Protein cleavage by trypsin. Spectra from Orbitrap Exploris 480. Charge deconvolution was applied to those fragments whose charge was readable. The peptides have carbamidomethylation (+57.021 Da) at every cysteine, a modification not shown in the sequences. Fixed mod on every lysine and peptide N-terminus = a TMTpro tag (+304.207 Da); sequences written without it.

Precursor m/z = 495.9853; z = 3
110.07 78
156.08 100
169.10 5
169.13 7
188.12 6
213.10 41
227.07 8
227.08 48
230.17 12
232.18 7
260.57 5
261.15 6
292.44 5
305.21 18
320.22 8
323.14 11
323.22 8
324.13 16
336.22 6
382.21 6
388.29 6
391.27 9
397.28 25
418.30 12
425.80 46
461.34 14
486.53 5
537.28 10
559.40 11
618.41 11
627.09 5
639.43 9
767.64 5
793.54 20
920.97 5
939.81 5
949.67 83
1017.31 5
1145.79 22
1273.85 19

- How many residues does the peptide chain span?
  8 residues.

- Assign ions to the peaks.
  156.08 y(1) +H, 213.10 y(2) +G, 537.28 y(5) +PVQ, 418.30 b(1) +I, 425.80 b(2)^2+ +K, 949.67 b(3) +V, 1145.79 b(5) +PV, 1273.85 b(6) +Q, 323.14 y(3)-H2O, 324.13 y(3)-NH3, 382.21 int(PVQG), 110.07 immonium H, 305.21 intact tag

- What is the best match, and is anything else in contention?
  IKVPVQGH
Confidence in the match: 99%

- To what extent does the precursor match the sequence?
  +1.1 ppm, based on a calculated m/z of 495.9848.

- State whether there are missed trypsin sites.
  1, after K2.

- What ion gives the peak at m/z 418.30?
  At m/z 418.30: b(1), corresponding to the first residue (I), charge 1+.

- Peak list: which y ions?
  y1, y2 and y5.